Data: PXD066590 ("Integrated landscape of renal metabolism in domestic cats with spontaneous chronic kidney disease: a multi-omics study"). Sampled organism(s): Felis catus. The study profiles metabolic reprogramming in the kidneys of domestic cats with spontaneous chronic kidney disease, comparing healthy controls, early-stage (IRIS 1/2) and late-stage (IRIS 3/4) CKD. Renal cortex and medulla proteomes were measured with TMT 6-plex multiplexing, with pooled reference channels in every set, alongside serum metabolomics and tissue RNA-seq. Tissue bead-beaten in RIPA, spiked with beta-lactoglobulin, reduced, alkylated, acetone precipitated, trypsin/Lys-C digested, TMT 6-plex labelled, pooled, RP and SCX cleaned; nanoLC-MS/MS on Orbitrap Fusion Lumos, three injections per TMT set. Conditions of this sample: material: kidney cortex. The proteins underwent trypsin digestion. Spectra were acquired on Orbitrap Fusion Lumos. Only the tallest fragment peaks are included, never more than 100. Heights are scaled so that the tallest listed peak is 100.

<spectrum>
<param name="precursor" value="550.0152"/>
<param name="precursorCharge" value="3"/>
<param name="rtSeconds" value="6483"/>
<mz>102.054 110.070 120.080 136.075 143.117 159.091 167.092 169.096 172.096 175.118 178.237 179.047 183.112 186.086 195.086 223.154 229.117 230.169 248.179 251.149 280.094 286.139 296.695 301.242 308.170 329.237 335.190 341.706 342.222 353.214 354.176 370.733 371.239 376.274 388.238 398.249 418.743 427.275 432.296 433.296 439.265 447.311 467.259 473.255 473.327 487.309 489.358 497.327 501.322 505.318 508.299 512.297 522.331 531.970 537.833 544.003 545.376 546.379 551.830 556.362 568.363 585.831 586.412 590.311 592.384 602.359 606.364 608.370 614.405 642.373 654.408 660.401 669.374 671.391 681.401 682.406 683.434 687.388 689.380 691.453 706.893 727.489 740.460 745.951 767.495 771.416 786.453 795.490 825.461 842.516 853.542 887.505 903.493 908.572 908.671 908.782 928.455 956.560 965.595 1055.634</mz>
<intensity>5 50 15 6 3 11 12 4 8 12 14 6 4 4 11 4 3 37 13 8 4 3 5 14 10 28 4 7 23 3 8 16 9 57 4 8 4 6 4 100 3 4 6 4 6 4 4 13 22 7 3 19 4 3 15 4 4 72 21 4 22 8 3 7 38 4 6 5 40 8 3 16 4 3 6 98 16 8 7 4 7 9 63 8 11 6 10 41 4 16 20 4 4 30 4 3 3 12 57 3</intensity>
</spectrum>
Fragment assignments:
| m/z | ion |
|---|---|
| 376.274 | y1 |
| 433.296 | y2 |
| 546.379 | y3 |
| 683.434 | y4 |
| 342.222 | y4^2 |
| 740.460 | y5 |
| 370.733 | y5^2 |
| 853.542 | y6 |
| 427.275 | y6^2 |
| 660.401 | y11^2 |
| 329.237 | b1 |
| 497.327 | b3 |
| 568.363 | b4 |
| 682.406 | b5 |
| 795.490 | b6 |
| 908.572 | b7 |
| 965.595 | b8 |
| 551.830 | b9^2 |
| 608.370 | b10^2 |
| 301.242 | a1 |
| 654.408 | a5 |
| 767.495 | a6 |
| 167.092 | internal GH-CO |
| 169.096 | internal PA |
| 186.086 | internal AN |
| 195.086 | internal GH |
| 223.154 | internal HL-CO |
| 251.149 | internal HL |
| 308.170 | internal LGH |
| 354.176 | internal PAAN |
| 467.259 | internal PAANI |
| 110.070 | imm(H) |
| 230.169 | tag ion |
Candidate: (+229.16)-VPAANILGHLGK(+229.16), 99%
Mods: a TMT 6/10/11-plex tag on the N-terminus and a TMT 6/10/11-plex tag on K12
Precursor error: +0.0 ppm
Explained intensity: 64%
Backbone bonds with an ion: 10 of 11
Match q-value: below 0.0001
Protein: Isovaleryl-CoA dehydrogenase, mitochondrial (IVD, A0ABI7Y7Z3)
Position in protein: 266-277
Organism: Felis catus
Observed mass: 1647.024 Da